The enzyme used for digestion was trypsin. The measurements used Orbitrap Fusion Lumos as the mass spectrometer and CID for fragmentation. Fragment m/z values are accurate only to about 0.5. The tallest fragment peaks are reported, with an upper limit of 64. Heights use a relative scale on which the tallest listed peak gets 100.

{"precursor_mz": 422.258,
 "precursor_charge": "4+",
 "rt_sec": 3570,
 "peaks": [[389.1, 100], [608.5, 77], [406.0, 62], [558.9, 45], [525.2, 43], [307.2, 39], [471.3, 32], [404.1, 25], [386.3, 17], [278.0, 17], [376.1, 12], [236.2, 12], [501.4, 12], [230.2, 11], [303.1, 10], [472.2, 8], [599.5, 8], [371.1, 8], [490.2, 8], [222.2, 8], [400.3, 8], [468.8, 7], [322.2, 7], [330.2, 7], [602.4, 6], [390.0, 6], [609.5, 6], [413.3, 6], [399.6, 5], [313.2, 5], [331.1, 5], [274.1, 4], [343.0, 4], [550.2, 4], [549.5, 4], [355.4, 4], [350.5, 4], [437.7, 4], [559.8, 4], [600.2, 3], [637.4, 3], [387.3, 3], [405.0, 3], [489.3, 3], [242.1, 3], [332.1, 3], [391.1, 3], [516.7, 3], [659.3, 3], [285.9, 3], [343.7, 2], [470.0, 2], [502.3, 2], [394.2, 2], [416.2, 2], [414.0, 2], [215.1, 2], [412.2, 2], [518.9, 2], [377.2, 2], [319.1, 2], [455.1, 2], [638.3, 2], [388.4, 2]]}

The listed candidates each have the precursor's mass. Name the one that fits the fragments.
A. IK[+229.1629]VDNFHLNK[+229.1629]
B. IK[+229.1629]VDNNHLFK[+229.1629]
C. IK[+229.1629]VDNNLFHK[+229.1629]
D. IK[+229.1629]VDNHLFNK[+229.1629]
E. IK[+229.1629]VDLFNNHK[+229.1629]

Candidate D.

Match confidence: 99%
Marked peaks:
m/z 236.2: b2^2
m/z 376.1: y1
m/z 377.2: y1+i
m/z 406.0: y8^3
m/z 471.3: b2
m/z 490.2: y2
m/z 501.4: y6^2
m/z 525.2: b7^2 or y9^3
m/z 558.9: y7^2
m/z 608.5: y8^2
m/z 637.4: y3
m/z 638.3: y3+i